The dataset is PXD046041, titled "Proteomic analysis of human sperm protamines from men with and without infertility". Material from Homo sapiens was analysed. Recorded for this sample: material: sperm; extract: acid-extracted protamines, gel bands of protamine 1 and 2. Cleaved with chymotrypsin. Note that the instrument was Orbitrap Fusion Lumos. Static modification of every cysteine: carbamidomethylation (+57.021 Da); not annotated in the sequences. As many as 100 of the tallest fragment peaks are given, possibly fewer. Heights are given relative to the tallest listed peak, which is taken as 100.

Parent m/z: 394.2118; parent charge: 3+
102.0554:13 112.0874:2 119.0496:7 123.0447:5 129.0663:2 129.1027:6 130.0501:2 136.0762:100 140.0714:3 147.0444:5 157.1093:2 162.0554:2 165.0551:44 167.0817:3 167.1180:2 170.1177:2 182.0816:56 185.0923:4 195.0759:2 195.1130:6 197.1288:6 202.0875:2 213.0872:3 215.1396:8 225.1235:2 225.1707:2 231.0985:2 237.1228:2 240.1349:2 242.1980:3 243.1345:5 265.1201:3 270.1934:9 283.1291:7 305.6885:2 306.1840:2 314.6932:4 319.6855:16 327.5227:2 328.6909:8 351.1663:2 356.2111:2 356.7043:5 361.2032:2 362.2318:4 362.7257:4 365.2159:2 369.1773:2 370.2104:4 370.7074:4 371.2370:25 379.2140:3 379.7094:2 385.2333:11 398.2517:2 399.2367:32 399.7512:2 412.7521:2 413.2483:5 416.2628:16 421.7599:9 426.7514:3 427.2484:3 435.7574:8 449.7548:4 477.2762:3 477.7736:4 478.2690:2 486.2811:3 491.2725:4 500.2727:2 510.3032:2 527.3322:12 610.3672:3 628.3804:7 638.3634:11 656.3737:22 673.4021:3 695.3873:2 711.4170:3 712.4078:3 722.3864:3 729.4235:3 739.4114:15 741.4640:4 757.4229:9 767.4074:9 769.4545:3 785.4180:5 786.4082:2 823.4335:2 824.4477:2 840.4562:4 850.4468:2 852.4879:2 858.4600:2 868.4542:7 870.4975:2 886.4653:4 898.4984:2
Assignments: 182.0816 -> y1; 283.1291 -> y2; 270.1934 -> b2; 399.2367 -> b3; 527.3322 -> b4; 656.3737 -> b5; 328.6909 -> b5++; 769.4545 -> b6; 385.2333 -> b6++; 898.4984 -> b7; 449.7548 -> b7++; 265.1201 -> y2-H2O; 510.3032 -> b4-NH3; 638.3634 -> b5-H2O; 319.6855 -> b5-H2O++; 491.2725 -> b8-H2O++; 242.1980 -> a2; 371.2370 -> a3; 628.3804 -> a5; 741.4640 -> a6; 213.0872 -> internal ET-H2O; 215.1396 -> internal LE-CO; 225.1235 -> internal LE-H2O; 231.0985 -> internal ET; 243.1345 -> internal LE; 500.2727 -> internal LEKE; 102.0554 -> imm E; 112.0874 -> imm R-NH3; 136.0762 -> imm Y
Leading candidate: RLEKEIETY, 99%
Chemical formula: C52H85N13O18
Calculated monoisotopic mass: 1179.6136 Da
Intensity explained: 55%
Cleavages seen: 7 of 8
Source protein: Keratin, type I cytoskeletal 9 (KRT9, P35527)
Location: 446-454
Species: Homo sapiens
Neutral mass: 1179.614 Da
Cleavage: one end was not made by the enzyme
Residues the ladder does not order: R1-L2